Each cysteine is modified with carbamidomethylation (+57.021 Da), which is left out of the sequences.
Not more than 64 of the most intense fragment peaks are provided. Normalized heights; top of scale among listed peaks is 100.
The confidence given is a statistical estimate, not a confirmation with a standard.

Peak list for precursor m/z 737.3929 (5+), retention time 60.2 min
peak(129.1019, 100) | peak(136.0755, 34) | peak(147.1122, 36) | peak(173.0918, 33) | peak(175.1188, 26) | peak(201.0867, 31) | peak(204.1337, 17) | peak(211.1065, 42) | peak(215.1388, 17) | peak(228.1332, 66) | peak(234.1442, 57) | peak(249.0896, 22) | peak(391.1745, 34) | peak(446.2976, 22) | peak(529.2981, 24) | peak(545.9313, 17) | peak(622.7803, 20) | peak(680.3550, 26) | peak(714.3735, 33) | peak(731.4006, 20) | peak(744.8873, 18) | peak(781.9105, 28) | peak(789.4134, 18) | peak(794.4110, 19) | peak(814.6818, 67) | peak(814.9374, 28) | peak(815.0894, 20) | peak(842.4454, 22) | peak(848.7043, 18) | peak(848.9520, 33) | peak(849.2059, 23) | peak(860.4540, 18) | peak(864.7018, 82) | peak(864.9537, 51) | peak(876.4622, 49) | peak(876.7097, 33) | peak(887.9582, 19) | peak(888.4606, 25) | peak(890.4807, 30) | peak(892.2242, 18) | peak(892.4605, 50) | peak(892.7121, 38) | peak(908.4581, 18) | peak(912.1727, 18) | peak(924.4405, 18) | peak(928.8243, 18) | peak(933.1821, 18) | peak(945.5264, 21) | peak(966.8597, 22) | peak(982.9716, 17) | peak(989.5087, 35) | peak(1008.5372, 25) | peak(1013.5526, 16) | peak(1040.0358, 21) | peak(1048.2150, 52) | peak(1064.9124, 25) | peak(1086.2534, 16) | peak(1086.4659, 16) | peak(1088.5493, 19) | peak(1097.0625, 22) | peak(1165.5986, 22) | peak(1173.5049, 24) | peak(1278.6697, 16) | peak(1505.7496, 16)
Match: VQAELDETKIILHNTM[Oxidation]ESLLERGEKLDDLVSK
ID confidence: fairly confident, 90%
Chemical formula: C158H268N42O56S; Monoisotopic mass: 3681.9135 Da; Error: +4.0 ppm; Explained intensity: 35%; Cleavages seen: 14 of 31; Protein's organism: Homo sapiens; Precursor neutral mass: 3681.928 Da; Order taken from the database: V1-Q2, A3-L5, D6-E7, M16-D28, L29-V30
Fragment ions: 129.1019 [y1-H2O] | 147.1122 [y1] | 211.1065 [b2-NH3] | 215.1388 [y4-NH3++] | 228.1332 [b2] | 234.1442 [y2] | 446.2976 [y4] | 794.4110 [b14-NH3++] | 815.0894 [y21+++] | 890.4807 [y23+++] | 933.1821 [y24+++] | 966.8597 [y25+++] | 982.9716 [b17-NH3++] | 989.5087 [y17++] | 1040.0358 [y18++] | 1048.2150 [y27+++] | 1088.5493 [y19-NH3++] | 1097.0625 [y19++] | 1165.5986 [y20++] | 1278.6697 [y22++]

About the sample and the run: The sample comes from Homo sapiens. Conditions of this sample: clinical group: histologically normal; time: fetal; material: heart; extract: basic reversed-phase peptide fractionation; method: basic reversed-phase fractionation, LTQ Orbitrap Elite; fraction: 26. The sample was digested using trypsin. The fragments were produced by HCD.